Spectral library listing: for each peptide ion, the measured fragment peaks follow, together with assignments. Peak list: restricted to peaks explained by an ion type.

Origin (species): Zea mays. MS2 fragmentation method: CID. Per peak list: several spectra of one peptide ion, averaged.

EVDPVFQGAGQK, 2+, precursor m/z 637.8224
326.129: 11 b3-H2O
332.188: 9 y3
344.138: 7 b3
423.179: 13 b4-H2O
460.243: 27 y5
466.246: 46 y9^2
522.247: 15 b5-H2O
523.758: 21 y10^2
571.276: 13 y6-NH3
588.301: 37 y6
669.315: 4 b6-H2O
687.324: 6 b6
718.340: 8 y7-NH3
735.367: 100 y7
815.378: 8 b7
834.435: 30 y8
914.465: 5 y9-NH3
931.486: 88 y9
1046.511: 52 y10
Reliability: very strong

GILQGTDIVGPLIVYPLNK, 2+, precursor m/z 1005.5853
242.146: 10 internal-LQ
284.195: 13 b3
299.164: 5 internal-LQG
412.249: 12 b4
471.285: 100 y4
634.345: 60 y5
685.344: 31 b7
733.415: 47 y6
734.408: 25 y6 iso1
770.425: 17 a8
780.417: 24 b8-H2O
781.398: 12 b8-NH3
798.422: 83 b8
846.492: 18 y7
863.978: 24 y16^2
879.476: 13 b9-H2O
897.485: 68 b9
920.513: 23 y17^2
954.511: 19 b10
1056.630: 32 y9
1113.651: 84 y10
1212.715: 37 y11
1440.819: 8 y13
Reliability: very strong

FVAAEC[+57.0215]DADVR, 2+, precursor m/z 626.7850
219.145: 8 a2
247.140: 8 b2
318.176: 12 b3
389.210: 11 b4
503.708: 4 y9^2
553.240: 6 y10^2
575.270: 14 y5
735.297: 30 y6
864.344: 40 b8
865.334: 13 b8 iso1
935.378: 44 y8
1006.411: 100 y9
1105.483: 8 y10
Reliability: very strong

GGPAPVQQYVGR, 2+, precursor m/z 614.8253
212.098: 7 b3
255.144: 3 a4
283.136: 7 b4
325.182: 2 internal-PVQ
352.192: 2 a5
380.184: 2 b5
465.238: 3 y8-NH3^2
473.750: 29 y8^2
479.253: 3 b6
494.265: 8 y4
509.275: 4 y9^2
557.794: 16 y10^2
586.302: 2 y11^2
586.814: 2 y11^2 iso1
605.305: 2 y5-NH3
605.810: 3 precursor-H2O^2
606.298: 4 precursor-NH3^2
607.312: 3 b7
622.322: 13 y5
718.342: 2 b8-NH3
733.357: 2 y6-NH3
750.377: 26 y6
849.448: 11 y7
929.468: 4 y8-NH3
930.485: 4 y8-NH3 iso1
946.495: 100 y8
997.477: 2 b10
1017.530: 9 y9
Reliability: very strong